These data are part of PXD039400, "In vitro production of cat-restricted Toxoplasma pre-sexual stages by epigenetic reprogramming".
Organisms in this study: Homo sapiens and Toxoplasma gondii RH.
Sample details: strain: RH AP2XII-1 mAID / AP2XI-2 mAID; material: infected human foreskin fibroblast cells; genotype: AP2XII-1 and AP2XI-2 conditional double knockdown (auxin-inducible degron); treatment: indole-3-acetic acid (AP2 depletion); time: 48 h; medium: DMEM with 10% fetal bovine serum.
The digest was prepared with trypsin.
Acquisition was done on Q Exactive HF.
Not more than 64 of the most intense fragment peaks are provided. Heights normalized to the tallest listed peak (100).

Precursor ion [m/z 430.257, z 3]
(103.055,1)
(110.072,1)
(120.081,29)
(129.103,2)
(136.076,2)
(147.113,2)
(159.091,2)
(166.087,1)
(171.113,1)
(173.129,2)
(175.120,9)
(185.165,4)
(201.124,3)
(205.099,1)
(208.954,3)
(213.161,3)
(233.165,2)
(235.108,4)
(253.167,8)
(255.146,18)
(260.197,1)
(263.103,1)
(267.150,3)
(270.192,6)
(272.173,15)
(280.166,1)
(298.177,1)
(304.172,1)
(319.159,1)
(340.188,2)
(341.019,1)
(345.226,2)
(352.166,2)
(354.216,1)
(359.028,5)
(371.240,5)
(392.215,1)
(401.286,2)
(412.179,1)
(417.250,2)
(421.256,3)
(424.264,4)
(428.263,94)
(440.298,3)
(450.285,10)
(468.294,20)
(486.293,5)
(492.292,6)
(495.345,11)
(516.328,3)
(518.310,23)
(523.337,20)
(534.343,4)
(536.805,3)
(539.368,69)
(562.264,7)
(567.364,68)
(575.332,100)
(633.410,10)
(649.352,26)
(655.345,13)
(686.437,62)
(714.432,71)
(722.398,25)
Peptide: LRPTVFFGVPR 0.99
Mods: none
Molecular formula: C62H97N17O13
Bonds covered: 8 of 10
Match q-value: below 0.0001
Protein: AMP-binding enzyme domain-containing protein (BN1205_004020, B9QDD7)
Taxon: Toxoplasma gondii
Neutral mass: 1287.749 Da
Residues the ladder does not order: L1-R2, P3-T4
Fragment ions: {"120.081": "Imm-F", "173.129": "internal TV-CO", "175.120": "y1", "201.124": "internal TV", "205.099": "internal FG", "253.167": "b2-NH3", "255.146": "y2-NH3", "270.192": "b2", "272.173": "y2", "280.166": "internal PTV-H2O", "298.177": "internal PTV", "352.166": "internal FFG", "354.216": "y3-NH3", "371.240": "y3", "428.263": "y4", "440.298": "a4", "450.285": "b4-H2O", "468.294": "b4", "539.368": "a5", "567.364": "b5", "575.332": "y5", "686.437": "a6", "714.432": "b6", "722.398": "y6"}